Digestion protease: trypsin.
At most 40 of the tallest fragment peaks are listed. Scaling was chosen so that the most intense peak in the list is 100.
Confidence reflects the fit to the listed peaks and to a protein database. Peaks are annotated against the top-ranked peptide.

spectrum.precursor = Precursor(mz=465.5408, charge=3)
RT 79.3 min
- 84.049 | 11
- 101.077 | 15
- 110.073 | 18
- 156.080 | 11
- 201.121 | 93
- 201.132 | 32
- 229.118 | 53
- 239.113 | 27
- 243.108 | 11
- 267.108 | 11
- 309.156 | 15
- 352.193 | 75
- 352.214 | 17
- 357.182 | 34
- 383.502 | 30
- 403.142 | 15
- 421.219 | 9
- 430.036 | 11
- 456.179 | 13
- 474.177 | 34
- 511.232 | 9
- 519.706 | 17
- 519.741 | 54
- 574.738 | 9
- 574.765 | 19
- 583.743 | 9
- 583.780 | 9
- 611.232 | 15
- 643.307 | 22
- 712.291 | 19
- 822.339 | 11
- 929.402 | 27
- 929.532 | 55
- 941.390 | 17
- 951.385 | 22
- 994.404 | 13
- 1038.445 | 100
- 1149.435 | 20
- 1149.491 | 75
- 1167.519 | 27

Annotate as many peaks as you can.
110.073 = imm(H), 201.121 = a2, 229.118 = b2, 239.113 = int. TH, 243.108 = y2, 357.182 = b3, 403.142 = y3, 474.177 = y4, 574.738 = y10-H2O 2+, 583.743 = y10 2+, 611.232 = y5, 712.291 = y6, 822.339 = y7-H2O, 941.390 = y8, 1038.445 = y9, 1149.491 = y10-NH3

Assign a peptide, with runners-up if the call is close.
DIQPTQTHAC(cam)SH (prob. 99%)

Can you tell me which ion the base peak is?
m/z 1038.445 represents y9, namely the last 9 residues (PTQTHACSH), charge 1+.

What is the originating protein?
Iron-sulfur cluster carrier protein (mrp, O24999, Helicobacter pylori), residues 357 to 368.